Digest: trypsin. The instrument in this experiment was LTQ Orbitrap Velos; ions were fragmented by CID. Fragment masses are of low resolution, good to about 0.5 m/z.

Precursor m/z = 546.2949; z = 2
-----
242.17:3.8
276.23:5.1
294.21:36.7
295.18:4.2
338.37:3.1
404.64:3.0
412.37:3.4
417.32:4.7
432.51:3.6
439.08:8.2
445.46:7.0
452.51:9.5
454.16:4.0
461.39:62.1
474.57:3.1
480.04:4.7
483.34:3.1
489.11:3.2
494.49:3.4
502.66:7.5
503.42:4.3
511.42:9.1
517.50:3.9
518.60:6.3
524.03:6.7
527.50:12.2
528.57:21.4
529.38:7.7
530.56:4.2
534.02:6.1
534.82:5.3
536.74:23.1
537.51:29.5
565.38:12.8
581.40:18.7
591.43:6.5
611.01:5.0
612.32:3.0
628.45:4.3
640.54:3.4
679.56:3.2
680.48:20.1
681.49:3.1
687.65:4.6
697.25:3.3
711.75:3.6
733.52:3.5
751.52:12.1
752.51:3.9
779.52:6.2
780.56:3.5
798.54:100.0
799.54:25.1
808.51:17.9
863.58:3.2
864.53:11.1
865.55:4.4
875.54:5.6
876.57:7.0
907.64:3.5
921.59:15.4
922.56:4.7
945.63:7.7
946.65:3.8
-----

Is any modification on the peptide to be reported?
No, there is none to report.

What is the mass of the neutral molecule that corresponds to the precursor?
Evaluating 2 × (m/z − 1.00728) gives 1090.575 Da.

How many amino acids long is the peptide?
Number of residues: 9.

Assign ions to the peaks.
mz,ion
338.37,y2
581.40,y4
680.48,y5
808.51,y6
921.59,y7
461.39,y7++
412.37,b4
511.42,b5
640.54,b6
494.49,b5-NH3
452.51,y7-H2O++ or y3
537.51,precursor-H2O++
681.49,y5 13C
922.56,y7 13C

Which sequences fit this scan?
1) AVIQVENYR: almost certain

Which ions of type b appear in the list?
b4, b5 and b6.

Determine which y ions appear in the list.
y2, y4, y5, y6 and y7.

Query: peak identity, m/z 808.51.
You are looking at y6 at m/z 808.51, which corresponds to the last 6 residues (QVENYR), charge 1+.